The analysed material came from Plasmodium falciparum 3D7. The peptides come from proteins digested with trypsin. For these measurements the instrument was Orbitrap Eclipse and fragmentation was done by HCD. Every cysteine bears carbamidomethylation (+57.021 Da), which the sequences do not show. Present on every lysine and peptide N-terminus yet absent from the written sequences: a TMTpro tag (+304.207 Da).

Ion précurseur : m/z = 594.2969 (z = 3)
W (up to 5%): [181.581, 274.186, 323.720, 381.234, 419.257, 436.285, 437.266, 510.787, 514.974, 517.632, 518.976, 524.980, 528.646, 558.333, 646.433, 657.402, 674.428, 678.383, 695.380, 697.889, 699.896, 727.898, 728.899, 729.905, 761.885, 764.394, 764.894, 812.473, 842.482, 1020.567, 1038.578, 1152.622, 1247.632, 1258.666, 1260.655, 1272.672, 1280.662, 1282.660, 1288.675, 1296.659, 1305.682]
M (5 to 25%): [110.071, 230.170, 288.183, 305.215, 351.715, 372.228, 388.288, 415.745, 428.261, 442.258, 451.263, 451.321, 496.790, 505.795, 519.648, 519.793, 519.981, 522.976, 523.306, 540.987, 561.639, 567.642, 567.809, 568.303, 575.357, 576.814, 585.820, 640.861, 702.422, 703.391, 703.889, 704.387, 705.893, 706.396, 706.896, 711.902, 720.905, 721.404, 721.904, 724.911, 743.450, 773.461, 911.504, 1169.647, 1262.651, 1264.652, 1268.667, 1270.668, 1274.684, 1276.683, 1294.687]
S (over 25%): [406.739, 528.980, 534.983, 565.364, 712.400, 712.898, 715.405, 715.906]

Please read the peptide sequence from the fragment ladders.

Precursor m/z = 594.2969, charge = 3+, neutral mass = 1779.869 Da.

y ions in order from the C-terminus, measured from water plus a proton (19.018):
y1 451.321: +432.303 = K(+304.21)
y2 565.364: +114.043 = N
y3 702.422: +137.058 = H
y4 773.461: +71.039 = A
Intact peptide (MH+) less the final y ion: 1007.42 = a gap (residues unknown)

From a start of one proton (1.007), the b ions read from the N-terminal end:
b1 419.257: +418.250 = N with the terminal +304.21
b2 575.357: +156.100 = R
b3 674.428: +99.071 = V

Joining the ladders at b 674.428 and y 773.461: 333.99 = a gap (residues unknown)

The steps fix NRV[gap 333.99]AHNK, where a mass stands for residues that they leave open.

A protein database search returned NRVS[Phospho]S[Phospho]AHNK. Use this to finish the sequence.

- S[Phospho]S[Phospho]: calculated 333.997, observed 333.99
Its calculated mass is 1779.868 Da, and the precursor gives 1779.869.

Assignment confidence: 99%
Fragment ions:
mz,ion
110.071,Imm-H
288.183,b2++
305.215,tag ion
351.715,y3++
372.228,b4-H3PO4++
419.257,b1
451.321,y1
558.333,b2-NH3
561.639,precursor-H3PO4+++
565.364,y2
575.357,b2
646.433,a3
657.402,b3-NH3
674.428,b3
702.422,y3
743.450,b4-H3PO4
773.461,y4
842.482,y5-H3PO4
1264.652,y8-H3PO4